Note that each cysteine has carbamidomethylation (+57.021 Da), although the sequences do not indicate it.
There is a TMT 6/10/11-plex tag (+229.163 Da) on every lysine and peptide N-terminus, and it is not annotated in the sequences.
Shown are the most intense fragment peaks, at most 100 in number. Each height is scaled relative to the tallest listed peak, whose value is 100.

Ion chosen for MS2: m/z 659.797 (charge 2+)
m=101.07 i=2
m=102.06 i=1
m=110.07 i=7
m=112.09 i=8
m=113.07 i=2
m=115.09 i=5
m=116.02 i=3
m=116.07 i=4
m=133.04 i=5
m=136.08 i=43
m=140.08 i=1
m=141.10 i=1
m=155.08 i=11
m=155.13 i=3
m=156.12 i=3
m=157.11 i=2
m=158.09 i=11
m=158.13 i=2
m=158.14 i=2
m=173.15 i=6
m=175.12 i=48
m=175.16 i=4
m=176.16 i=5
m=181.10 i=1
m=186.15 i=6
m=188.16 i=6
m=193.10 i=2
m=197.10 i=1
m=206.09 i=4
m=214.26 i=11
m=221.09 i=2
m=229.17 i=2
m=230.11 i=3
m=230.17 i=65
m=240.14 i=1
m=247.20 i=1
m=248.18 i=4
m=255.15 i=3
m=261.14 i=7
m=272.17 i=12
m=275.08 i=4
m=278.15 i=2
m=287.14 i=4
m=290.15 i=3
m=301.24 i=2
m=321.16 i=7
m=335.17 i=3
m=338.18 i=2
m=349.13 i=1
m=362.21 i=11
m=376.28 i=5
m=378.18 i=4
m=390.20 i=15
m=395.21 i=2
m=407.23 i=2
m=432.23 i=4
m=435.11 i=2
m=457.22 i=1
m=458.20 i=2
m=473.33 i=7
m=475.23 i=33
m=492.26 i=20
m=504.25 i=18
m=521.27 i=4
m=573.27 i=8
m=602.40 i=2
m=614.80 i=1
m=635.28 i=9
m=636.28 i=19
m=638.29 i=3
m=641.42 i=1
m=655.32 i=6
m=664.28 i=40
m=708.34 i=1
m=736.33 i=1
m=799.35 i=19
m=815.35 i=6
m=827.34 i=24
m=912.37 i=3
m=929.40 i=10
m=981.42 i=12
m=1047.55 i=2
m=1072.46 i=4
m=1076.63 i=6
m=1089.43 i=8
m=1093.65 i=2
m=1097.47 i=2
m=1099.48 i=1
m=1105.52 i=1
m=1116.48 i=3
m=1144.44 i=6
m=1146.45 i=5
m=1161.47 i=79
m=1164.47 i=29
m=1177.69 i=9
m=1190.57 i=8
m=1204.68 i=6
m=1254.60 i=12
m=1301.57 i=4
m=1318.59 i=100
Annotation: y1 175.12, y2 338.18, y3 395.21, y4 492.26, y5 655.32, y6 815.35, y7 929.40, b1 390.20, b2 504.25, b3 664.28, b4 827.34, b6 981.42, y1-18 157.11, y1-17 158.09, y2-17 321.16, y3-17 378.18, y4-17 475.23, y5-17 638.29, y7-17 912.37, a1 362.21, a3 636.28, a4 799.35, precursor 1318.59, R-17 immonium 112.09, C(cam) immonium 133.04, Y immonium 136.08, tag ion 230.17
Top candidate: CNCYPGYR (prob. 99%)
Elemental formula: C53[13C]4H84N15[15N]O16S2 | Monoisotopic mass: 1317.5797 Da | Matched intensity: 58% | Protein match: Latent-transforming growth factor beta-binding protein 3 (LTBP3, Q9NS15) | Measured neutral mass: 1317.579 Da | Order taken from the database: none

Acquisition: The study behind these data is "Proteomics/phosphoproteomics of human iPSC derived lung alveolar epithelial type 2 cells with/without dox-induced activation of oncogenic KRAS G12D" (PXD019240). Organism of origin: Homo sapiens. Conditions of this sample: strain: iPSC line with NKX2-1 GFP and SFTPC tdTomato reporters; material: iPSC-derived alveolar epithelial type 2 cells; genotype: doxycycline-inducible KRAS G12D in AAVS1; extract: whole proteome; tmt mix: doxycycline vs vehicle. Proteins were subjected to digestion with trypsin. Acquisition instrument: Q Exactive HF-X. Note that fragments of known charge are reported as if singly charged.